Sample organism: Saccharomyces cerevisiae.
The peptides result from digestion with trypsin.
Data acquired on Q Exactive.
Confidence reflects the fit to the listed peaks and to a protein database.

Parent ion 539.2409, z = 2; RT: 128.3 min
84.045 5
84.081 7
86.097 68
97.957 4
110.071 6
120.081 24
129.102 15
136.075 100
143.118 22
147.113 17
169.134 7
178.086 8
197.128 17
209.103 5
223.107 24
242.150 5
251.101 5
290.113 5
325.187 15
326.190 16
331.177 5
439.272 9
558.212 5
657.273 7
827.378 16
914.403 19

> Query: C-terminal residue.
That is lysine (K).

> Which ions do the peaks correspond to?
147.113 → y1
558.212 → y4
657.273 → y5
827.378 → y7
914.403 → y8
251.101 → b2
129.102 → y1-H2O
290.113 → b3-H2O
223.107 → a2
84.081 → imm(K-NH3)
86.097 → imm(L/I)
120.081 → imm(F)
136.075 → imm(Y)

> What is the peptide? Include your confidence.
YSGIVDC[Methylthio]FK (99%)

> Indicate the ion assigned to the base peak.
The ion at m/z 136.075 is imm(Y), corresponding to the immonium ion of tyrosine.

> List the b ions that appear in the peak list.
b2.

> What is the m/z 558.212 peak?
At m/z 558.212: y4, corresponding to the last 4 residues (DCFK), charge 1+.

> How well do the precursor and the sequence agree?
Calculated m/z: 539.2408; error: +0.1 ppm.